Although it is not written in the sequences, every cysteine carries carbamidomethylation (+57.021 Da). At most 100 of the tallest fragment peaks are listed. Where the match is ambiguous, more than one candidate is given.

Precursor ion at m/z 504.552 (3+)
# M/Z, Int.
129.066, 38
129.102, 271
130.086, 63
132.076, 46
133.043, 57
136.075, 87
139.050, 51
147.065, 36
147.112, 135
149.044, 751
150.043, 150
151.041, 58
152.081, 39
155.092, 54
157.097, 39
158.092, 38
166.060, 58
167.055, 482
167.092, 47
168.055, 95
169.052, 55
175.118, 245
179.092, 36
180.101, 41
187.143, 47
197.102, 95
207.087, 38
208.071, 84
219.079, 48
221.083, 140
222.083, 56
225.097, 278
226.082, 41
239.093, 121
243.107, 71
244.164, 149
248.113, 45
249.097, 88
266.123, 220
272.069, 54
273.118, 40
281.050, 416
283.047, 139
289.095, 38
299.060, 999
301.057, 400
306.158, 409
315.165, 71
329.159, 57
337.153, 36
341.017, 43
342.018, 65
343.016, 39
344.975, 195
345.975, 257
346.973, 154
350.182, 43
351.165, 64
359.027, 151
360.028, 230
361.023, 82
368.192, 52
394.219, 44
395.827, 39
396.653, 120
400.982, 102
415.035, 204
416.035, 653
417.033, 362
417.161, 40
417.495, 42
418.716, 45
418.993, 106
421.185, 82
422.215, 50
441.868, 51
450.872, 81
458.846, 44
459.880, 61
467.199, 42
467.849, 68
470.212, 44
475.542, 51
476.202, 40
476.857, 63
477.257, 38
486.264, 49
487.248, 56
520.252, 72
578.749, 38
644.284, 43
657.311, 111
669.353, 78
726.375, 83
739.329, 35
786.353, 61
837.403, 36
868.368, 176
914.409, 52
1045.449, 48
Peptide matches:
1. SHNQMQEHVDMR (0.90)
Formula: C59H94N22O21S2
Monoisotopic mass: 1510.6405 Da
Backbone bonds with an ion: 10 of 11
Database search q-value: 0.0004
Specificity: one end was not made by the enzyme
Marked peaks: y1-NH3 158.092; y1 175.118; a2 197.102; b2-H2O 207.087; b2 225.097; y2 306.158; y5++ 329.159; y3 421.185; b4 467.199; y11+++ 475.542; y4 520.252; y9-NH3++ 578.749; y10++ 644.284; y5 657.311; y6 786.353; y7 914.409; y8 1045.449

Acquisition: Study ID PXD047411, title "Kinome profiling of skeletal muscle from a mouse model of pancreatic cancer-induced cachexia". Source species: Mus musculus. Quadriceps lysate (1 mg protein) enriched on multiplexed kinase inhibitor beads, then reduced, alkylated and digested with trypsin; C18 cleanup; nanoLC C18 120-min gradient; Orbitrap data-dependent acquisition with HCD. Recorded for this sample: strain: C57BL/6J; material: quadriceps muscle; extract: multiplexed kinase inhibitor bead enrichment. Proteins were proteolysed with trypsin. Acquisition details: instrument Q Exactive HF, fragmentation HCD.